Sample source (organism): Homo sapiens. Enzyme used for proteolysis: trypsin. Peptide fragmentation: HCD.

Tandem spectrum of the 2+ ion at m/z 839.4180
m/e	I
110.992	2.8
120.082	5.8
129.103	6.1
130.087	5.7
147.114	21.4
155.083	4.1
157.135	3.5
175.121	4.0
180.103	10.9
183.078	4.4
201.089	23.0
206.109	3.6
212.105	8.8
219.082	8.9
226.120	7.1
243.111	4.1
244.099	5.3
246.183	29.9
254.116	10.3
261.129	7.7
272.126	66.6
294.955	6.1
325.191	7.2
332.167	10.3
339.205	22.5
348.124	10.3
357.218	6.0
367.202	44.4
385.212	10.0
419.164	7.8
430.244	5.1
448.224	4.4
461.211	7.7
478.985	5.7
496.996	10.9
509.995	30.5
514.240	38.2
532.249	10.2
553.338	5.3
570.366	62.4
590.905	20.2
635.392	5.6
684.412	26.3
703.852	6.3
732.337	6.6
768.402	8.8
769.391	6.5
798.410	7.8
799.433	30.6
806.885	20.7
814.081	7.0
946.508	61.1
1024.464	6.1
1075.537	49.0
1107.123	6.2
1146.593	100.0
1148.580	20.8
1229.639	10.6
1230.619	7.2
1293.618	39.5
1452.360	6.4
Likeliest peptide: EAALM(ox)AEFDNPNIVK
Probability: 99%
PTMs: oxidation on M5 | Calculated mass: 1676.8080 Da | Protein: Muscle, skeletal receptor tyrosine-protein kinase (MUSK, O15146) | Position in protein: 626-640 | Protein's organism: Homo sapiens
Interpreted peaks: imm F = 120.08 | y1-18 = 129.10 | y1-17 = 130.09 | y1 = 147.11 | b2-18 = 183.08 | b2 = 201.09 | int. NP = 212.11 | int. M(ox)A = 219.08 | y2 = 246.18 | b3-18 = 254.12 | int. LM(ox) = 261.13 | b3 = 272.13 | int. PNI = 325.19 | int. ALM(ox) = 332.17 | int. M(ox)AE = 348.12 | a4 = 357.22 | b4-18 = 367.20 | b4 = 385.21 | int. LM(ox)AE = 461.21 | b5-18 = 514.24 | b5 = 532.25 | y5-17 = 553.34 | y5 = 570.37 | y6 = 684.41 | y12(2+) = 703.85 | b7 = 732.34 | y7 = 799.43 | y8 = 946.51 | y10 = 1146.59 | y11 = 1293.62